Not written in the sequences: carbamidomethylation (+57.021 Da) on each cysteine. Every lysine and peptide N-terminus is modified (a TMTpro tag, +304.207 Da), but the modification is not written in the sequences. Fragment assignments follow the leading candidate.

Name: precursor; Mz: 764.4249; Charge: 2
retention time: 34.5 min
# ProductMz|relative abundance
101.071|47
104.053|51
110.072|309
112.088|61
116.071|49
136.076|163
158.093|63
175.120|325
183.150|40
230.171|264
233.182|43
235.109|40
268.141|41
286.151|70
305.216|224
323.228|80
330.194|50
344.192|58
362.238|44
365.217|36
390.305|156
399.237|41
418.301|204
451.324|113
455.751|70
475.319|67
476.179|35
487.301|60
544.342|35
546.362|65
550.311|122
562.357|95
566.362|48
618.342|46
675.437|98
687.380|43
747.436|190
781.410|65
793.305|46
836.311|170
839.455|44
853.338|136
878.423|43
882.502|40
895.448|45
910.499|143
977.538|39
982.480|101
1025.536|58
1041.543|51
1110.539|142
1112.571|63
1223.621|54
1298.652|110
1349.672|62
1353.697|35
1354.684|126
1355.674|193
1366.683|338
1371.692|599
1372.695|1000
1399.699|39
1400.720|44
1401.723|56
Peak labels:
| m/z | ion |
|---|---|
| 101.071 | immonium Q |
| 104.053 | immonium M |
| 112.088 | immonium R-NH3 |
| 136.076 | immonium Y |
| 158.093 | y(1)-NH3 |
| 175.120 | y(1) |
| 286.151 | y(2)-NH3 |
| 305.216 | tag ion |
| 390.305 | a(1) |
| 399.237 | y(3)-NH3 |
| 418.301 | b(1) |
| 487.301 | y(4) |
| 546.362 | b(2) |
| 618.342 | y(5) |
| 747.436 | b(4) |
| 781.410 | y(6) |
| 878.423 | y(7)-NH3 |
| 882.502 | a(5) |
| 895.448 | y(7) |
| 910.499 | b(5) |
| 982.480 | y(8) |
| 1041.543 | b(6) |
| 1110.539 | y(9) |
| 1112.571 | b(7) |
Interpretation: IQSNYMALQR
Probability: 90%
Alternatives: none
Mods: only the fixed ones; Elemental formula: C60[13C]7H111N17[15N]2O19S; Monoisotopic mass: 1526.8200 Da; Error: +10.0 ppm; Explained intensity: 33%; Bonds covered: 8 of 9; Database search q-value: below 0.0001; Protein: Brain-enriched guanylate kinase-associated protein (Begain, Q68EF6); Location: 60-69; Protein's organism: Mus musculus; Residues whose order the peaks leave open: L8-Q9

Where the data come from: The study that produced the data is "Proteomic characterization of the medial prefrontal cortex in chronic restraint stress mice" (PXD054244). This sample is of Mus musculus origin. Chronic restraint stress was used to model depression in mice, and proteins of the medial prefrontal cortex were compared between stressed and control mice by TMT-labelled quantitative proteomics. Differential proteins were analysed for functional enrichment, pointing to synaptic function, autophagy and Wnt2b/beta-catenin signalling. The sample: material: medial prefrontal cortex. Digest: trypsin. These spectra were measured on Orbitrap Fusion Lumos.